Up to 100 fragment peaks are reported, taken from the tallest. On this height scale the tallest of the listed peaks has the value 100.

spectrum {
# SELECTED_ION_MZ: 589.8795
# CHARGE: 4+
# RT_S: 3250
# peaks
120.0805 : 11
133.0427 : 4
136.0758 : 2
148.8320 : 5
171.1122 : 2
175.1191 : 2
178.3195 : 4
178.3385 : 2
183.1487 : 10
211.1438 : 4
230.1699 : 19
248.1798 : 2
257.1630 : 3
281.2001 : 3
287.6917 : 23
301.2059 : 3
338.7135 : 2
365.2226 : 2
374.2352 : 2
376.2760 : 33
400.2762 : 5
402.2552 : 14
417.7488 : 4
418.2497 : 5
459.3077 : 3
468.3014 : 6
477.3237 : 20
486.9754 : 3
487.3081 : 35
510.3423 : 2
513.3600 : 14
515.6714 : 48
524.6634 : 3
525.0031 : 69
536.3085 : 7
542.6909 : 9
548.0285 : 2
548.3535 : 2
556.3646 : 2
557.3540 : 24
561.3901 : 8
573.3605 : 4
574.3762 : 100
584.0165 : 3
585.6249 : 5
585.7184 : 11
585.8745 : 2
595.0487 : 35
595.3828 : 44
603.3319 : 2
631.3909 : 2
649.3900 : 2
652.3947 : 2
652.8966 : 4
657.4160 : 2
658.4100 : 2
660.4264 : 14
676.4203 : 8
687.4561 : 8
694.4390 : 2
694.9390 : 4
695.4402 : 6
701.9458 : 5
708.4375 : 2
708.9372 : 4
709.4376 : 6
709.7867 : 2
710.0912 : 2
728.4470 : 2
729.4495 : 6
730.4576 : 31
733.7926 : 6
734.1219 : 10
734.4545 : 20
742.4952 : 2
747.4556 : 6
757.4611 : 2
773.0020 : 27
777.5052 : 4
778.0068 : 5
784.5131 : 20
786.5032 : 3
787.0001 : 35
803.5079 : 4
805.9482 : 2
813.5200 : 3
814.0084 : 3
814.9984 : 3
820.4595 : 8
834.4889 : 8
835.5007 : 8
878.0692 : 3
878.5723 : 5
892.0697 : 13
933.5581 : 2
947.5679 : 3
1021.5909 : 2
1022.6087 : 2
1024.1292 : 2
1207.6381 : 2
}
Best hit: [+229.1629]-TK[+229.1629]DIK[+229.1629]EGIPLPTK[+229.1629]
How sure: near certain
Modifications: a TMT 6/10/11-plex tag on the N-terminus, a TMT 6/10/11-plex tag on K2, a TMT 6/10/11-plex tag on K5 and a TMT 6/10/11-plex tag on K13; Formula: C97[13C]16H194N20[15N]4O28; Calculated monoisotopic mass: 2355.4913 Da; Error: -1.0 ppm; Cleavages seen: 8 of 12; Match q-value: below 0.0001; Protein's organism: Homo sapiens; Order not fixed by the main ion series: T1-D3, I4-E6
Fragment assignments:
171.1122	internal GI
183.1487	internal IP-28
211.1438	internal IP
230.1699	cleaved tag
287.6917	y3^2+
376.2760	y1
402.2552	b3^2+
468.3014	b6^3+
477.3237	y2
487.3081	b7^3+
525.0031	b8^3+
556.3646	y3-18
557.3540	b9^3+
574.3762	y3
585.6249	parent-17^4+
585.8745	parent-17^4+ isotope
595.0487	b10^3+
595.3828	b10^3+ isotope
657.4160	internal IK[+229.1629]EG
687.4561	y4
701.9458	b6^2+
730.4576	b7^2+
777.5052	y10^2+
778.0068	y10^2+ isotope
784.5131	y5
787.0001	b8^2+
803.5079	b3
892.0697	b10^2+

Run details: Sample from Homo sapiens. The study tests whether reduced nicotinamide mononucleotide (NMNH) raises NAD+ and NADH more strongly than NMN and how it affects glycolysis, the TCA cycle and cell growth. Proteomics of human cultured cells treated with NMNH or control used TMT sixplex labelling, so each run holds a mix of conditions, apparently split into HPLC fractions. Conditions of this sample: material: cultured cells. Digestion was done with trypsin. Spectra were acquired by HCD fragmentation; the instrument was Orbitrap Fusion Lumos.